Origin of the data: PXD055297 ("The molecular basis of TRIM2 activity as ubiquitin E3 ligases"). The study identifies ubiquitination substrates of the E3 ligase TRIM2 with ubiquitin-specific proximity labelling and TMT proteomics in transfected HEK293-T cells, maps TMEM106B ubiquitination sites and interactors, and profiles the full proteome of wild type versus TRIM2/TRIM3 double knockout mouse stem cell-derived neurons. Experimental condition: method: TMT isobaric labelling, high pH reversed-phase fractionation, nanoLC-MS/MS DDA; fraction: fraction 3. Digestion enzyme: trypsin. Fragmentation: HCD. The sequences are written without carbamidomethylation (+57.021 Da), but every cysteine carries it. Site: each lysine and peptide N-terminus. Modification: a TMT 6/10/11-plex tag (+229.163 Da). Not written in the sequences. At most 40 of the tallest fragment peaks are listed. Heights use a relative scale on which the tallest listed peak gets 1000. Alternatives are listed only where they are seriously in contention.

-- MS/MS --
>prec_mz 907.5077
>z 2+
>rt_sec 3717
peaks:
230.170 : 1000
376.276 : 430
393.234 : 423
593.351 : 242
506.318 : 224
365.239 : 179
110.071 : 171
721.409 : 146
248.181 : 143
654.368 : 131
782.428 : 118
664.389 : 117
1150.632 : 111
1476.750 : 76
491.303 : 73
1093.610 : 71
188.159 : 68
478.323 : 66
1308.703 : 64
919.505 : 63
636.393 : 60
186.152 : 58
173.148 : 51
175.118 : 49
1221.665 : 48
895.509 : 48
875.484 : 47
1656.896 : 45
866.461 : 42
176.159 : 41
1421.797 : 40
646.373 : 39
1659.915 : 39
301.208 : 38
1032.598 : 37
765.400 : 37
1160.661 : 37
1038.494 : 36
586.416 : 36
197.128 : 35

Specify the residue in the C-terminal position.
K = lysine.

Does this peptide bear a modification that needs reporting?
No, nothing to report.

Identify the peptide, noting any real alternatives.
YLSAGPTLQYDK
Confidence in the match: secure
Alternative assignments: none

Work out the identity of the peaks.
m/z 376.276: y1
m/z 491.303: y2
m/z 654.368: y3
m/z 782.428: y4
m/z 895.509: y5
m/z 1093.610: y7
m/z 1150.632: y8
m/z 1221.665: y9
m/z 1308.703: y10
m/z 1421.797: y11
m/z 393.234: b1
m/z 506.318: b2
m/z 593.351: b3
m/z 664.389: b4
m/z 721.409: b5
m/z 919.505: b7
m/z 1032.598: b8
m/z 1160.661: b9
m/z 765.400: y4-NH3
m/z 646.373: b4-H2O
m/z 365.239: a1
m/z 478.323: a2
m/z 636.393: a4
m/z 230.170: cleaved tag

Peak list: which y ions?
y1, y2, y3, y4, y5, y7, y8, y9, y10 and y11.

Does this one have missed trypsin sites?
The peptide contains none.